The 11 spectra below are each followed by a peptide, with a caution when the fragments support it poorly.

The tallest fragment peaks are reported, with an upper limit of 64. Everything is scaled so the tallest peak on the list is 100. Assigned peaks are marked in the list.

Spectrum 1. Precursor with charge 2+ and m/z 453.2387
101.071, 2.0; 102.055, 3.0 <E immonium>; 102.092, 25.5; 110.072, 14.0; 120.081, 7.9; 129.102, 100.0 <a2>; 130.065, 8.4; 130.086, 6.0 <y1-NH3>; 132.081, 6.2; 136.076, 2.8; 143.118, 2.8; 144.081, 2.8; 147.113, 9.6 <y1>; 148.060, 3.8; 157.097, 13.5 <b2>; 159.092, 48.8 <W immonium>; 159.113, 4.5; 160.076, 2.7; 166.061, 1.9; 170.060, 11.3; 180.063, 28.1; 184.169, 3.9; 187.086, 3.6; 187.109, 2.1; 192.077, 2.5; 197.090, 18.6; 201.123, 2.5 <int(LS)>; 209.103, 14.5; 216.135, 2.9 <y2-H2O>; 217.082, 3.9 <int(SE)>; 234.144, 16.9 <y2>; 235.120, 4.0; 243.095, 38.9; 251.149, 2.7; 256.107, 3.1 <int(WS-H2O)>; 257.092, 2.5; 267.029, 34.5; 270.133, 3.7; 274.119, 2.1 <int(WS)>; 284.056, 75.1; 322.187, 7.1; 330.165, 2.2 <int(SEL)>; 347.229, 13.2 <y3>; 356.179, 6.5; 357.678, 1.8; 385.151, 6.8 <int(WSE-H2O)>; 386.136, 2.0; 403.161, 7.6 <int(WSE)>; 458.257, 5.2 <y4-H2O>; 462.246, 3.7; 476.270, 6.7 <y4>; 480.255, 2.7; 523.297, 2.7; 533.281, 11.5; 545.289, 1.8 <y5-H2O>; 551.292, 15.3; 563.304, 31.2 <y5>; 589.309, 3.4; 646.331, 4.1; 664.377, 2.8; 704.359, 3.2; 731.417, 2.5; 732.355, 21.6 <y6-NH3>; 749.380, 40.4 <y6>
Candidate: GVWSELSK - 0.95
Neutral mass: 904.463 Da

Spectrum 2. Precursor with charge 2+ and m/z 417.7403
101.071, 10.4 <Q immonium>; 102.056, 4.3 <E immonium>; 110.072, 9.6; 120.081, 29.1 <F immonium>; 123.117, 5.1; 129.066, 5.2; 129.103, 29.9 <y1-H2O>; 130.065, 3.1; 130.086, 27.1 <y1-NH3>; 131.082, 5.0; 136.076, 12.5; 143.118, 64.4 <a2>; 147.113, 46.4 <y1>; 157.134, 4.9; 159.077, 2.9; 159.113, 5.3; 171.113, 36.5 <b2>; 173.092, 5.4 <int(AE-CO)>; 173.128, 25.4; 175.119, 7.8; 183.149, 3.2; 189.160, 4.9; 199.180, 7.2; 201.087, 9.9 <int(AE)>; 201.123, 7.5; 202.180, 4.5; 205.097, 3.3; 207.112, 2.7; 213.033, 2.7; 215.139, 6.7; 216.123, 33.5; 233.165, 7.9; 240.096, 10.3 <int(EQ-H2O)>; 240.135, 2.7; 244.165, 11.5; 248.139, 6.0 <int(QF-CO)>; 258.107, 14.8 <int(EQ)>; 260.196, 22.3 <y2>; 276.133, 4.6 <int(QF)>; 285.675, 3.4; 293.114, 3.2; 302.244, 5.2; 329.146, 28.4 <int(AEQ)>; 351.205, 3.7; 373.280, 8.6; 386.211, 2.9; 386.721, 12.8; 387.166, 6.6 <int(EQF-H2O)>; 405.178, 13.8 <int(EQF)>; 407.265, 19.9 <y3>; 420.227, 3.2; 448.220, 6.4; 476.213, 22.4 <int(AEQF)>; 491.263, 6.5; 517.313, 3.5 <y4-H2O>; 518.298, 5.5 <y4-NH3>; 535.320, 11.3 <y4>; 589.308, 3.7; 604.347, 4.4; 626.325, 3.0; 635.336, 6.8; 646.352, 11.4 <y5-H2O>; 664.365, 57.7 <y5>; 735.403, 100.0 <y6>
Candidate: VAEQFIK - 0.98
Neutral mass: 833.466 Da

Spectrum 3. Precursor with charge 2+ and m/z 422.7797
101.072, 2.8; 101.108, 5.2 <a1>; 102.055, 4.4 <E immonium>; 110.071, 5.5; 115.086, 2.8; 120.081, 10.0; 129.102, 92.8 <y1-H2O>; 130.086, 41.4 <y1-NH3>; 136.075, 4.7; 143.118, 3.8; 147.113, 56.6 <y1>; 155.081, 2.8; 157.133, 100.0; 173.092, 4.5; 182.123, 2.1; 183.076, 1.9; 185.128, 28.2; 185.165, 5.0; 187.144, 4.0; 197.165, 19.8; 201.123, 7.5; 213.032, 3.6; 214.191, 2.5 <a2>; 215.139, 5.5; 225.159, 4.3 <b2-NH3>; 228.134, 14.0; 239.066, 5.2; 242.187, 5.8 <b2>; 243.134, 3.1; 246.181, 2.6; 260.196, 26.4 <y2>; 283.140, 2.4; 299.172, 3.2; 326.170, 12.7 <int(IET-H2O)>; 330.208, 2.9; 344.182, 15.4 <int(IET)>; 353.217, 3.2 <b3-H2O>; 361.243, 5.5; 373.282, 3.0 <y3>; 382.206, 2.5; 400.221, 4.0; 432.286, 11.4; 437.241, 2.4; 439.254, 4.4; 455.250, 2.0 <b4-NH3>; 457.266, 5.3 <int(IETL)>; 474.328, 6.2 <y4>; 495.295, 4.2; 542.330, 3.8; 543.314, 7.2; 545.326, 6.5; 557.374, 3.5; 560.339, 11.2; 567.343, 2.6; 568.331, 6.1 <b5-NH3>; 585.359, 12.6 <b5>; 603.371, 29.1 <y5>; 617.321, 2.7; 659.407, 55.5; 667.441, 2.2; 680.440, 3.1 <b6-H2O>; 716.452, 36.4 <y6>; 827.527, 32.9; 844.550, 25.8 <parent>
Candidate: KIETLLK - 0.95
Neutral mass: 843.545 Da

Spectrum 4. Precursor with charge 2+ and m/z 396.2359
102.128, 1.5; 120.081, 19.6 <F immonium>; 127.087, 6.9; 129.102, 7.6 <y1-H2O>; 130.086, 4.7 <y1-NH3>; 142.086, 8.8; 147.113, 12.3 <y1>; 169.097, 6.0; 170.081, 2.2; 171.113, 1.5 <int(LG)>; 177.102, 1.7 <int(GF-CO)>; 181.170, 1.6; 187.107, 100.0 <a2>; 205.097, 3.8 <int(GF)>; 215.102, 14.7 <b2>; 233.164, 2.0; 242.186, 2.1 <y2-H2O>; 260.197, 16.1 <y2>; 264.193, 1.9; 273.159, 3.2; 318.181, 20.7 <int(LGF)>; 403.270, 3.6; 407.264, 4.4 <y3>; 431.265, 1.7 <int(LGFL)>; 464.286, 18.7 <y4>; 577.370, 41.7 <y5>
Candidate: DVLGFLK - 0.95
Neutral mass: 790.457 Da

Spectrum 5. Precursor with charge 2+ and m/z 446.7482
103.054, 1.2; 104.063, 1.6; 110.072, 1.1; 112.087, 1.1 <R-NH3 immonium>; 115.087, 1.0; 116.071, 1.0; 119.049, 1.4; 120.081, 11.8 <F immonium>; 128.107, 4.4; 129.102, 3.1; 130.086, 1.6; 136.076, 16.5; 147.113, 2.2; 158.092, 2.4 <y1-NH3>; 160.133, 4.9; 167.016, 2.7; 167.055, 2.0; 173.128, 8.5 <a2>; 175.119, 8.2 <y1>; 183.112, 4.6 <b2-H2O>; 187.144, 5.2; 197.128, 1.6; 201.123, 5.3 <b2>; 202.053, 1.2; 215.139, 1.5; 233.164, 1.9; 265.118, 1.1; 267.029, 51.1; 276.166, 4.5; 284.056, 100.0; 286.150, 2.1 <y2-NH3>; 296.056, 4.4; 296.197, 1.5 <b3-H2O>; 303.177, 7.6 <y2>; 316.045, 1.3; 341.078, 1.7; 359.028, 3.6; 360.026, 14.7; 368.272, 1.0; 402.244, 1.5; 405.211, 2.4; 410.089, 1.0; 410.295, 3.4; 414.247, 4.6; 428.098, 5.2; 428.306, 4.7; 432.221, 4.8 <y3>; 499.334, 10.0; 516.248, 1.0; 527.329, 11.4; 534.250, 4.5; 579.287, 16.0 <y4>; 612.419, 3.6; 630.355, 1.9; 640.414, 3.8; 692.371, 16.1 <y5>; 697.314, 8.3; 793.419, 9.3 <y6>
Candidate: VTLFEQR - 0.95
Neutral mass: 891.482 Da

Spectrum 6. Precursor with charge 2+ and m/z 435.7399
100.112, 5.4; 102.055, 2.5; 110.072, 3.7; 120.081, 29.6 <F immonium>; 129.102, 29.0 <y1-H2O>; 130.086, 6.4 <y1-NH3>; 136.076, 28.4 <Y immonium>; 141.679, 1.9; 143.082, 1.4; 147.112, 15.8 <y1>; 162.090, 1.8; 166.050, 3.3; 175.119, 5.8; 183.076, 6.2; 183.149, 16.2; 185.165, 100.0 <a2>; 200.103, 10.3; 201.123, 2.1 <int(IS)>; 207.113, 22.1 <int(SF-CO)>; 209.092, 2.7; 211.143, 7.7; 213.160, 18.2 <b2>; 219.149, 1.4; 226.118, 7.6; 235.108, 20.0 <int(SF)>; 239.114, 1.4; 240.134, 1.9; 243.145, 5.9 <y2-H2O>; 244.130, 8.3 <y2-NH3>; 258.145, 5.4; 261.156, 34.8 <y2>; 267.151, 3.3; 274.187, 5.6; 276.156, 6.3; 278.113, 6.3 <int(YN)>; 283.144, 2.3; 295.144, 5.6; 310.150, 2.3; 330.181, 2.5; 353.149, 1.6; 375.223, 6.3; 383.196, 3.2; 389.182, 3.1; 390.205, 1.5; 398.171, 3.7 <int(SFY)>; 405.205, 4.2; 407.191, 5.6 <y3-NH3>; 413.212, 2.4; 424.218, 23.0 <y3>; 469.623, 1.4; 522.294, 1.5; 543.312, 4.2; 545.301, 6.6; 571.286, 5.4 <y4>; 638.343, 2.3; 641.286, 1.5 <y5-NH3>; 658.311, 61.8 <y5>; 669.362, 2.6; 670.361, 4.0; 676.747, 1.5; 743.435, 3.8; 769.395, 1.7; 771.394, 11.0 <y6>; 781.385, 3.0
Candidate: VISFYNK - 0.95
Neutral mass: 869.465 Da

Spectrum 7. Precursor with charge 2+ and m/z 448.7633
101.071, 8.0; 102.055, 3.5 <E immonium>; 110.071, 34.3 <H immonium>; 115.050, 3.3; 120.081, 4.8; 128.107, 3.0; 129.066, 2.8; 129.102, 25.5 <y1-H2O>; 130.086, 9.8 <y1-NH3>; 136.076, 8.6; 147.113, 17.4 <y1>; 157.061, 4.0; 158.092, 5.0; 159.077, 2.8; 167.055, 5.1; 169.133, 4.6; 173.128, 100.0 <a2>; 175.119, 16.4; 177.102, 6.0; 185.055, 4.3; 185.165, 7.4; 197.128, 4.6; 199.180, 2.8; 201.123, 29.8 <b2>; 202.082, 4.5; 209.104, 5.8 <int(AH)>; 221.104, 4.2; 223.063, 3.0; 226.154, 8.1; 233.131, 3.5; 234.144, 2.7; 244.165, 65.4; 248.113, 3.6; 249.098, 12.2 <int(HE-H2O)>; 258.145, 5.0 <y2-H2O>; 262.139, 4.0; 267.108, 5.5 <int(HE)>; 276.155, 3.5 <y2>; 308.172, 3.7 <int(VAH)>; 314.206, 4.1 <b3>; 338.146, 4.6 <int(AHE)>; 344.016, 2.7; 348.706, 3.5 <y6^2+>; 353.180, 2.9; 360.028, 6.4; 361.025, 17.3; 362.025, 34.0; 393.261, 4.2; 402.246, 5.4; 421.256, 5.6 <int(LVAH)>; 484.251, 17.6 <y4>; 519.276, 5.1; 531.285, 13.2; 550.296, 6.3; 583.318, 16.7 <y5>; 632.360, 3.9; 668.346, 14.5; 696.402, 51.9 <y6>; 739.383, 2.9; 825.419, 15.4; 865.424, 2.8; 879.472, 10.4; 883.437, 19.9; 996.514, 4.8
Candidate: TVLVAHEK - 0.75
Neutral mass: 895.512 Da

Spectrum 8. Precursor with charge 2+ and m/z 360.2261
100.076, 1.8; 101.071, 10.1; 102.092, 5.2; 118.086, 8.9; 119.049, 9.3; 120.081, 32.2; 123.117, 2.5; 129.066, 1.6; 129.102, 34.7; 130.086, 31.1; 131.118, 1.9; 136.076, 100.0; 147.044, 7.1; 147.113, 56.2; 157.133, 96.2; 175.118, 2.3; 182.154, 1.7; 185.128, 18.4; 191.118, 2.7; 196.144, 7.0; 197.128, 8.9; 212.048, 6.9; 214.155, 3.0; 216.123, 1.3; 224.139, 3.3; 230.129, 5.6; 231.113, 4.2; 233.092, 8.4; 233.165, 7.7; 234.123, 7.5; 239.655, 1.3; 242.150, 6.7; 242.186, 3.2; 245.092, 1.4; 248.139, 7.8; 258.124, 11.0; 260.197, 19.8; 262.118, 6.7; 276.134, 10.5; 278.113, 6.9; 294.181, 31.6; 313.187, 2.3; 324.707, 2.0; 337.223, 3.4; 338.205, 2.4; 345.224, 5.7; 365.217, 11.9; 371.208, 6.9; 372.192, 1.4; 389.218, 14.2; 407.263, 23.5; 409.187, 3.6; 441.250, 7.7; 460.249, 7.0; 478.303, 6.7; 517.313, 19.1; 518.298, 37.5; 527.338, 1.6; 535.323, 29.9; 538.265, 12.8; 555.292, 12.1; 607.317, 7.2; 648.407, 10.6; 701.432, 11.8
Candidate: not identified
Neutral mass: 718.438 Da

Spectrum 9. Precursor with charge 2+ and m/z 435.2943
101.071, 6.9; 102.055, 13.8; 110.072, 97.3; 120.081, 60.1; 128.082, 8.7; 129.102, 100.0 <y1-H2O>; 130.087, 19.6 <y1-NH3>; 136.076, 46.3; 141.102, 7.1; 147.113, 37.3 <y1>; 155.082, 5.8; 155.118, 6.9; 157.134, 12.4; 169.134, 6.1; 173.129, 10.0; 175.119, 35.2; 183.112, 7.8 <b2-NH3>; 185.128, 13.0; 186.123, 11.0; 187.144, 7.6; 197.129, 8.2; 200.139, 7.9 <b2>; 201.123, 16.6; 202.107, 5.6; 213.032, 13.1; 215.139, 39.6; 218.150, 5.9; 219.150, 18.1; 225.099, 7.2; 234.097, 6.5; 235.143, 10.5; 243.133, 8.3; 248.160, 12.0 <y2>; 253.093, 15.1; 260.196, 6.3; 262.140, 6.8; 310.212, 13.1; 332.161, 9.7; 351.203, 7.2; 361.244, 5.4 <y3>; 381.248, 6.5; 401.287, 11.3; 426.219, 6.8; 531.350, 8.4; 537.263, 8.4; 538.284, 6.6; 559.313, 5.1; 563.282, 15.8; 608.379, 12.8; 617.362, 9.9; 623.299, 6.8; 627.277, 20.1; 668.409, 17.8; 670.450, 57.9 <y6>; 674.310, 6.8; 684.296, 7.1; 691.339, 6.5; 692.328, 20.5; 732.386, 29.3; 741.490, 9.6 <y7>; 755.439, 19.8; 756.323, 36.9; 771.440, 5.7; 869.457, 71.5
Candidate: KAPVLITK - 0.75
Neutral mass: 868.574 Da

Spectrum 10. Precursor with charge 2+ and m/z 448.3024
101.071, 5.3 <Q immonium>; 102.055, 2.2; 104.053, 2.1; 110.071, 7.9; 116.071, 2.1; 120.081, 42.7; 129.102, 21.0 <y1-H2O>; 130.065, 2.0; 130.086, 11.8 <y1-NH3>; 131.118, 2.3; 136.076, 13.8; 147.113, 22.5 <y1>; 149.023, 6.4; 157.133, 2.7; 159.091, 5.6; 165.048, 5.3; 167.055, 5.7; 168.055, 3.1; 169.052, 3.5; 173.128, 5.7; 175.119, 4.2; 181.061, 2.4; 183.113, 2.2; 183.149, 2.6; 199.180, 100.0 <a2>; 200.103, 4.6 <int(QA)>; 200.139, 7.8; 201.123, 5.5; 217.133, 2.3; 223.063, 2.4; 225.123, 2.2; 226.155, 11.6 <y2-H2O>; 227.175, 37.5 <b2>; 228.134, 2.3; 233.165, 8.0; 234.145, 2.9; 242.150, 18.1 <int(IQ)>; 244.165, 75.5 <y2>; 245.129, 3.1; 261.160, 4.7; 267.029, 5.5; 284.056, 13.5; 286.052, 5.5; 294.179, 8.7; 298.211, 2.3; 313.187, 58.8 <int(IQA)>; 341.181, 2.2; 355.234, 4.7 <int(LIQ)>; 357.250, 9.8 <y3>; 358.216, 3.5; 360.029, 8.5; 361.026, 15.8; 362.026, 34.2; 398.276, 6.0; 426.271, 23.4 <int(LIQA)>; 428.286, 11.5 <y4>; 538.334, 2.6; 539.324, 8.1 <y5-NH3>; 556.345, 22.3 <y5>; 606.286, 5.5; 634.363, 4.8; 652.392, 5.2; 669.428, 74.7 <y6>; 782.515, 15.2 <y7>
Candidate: LLIQALPK - 0.98
Neutral mass: 894.590 Da

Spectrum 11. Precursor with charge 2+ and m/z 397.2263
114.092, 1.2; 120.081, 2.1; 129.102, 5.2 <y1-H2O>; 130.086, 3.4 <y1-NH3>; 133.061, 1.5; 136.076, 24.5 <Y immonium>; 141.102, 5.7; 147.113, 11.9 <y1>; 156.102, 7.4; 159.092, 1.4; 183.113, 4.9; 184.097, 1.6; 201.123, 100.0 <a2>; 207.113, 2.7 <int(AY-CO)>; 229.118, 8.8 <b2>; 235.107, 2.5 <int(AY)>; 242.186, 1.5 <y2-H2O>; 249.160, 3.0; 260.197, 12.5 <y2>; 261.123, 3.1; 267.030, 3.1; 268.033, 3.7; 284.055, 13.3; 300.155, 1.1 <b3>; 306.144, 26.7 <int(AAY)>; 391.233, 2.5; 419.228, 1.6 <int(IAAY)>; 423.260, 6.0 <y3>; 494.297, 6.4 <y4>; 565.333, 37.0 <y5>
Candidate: DIAAYIK - 0.80
Neutral mass: 792.438 Da

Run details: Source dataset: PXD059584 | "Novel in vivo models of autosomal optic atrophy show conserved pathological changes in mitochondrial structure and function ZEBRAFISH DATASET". This one is from Danio rerio. 25 larval heads lysed in LYSE buffer with beads and sonication; iST kit (PreOmics) digestion; C18 nano-LC (Ultimate 3000 RSLCnano) on Q Exactive, HCD; MaxQuant label-free quantification. Conditions of this sample: material: larval heads. Digested with trypsin. Instrument = Q Exactive. Multiply charged fragments may be listed at their singly charged m/z, since the data were charge-deconvoluted.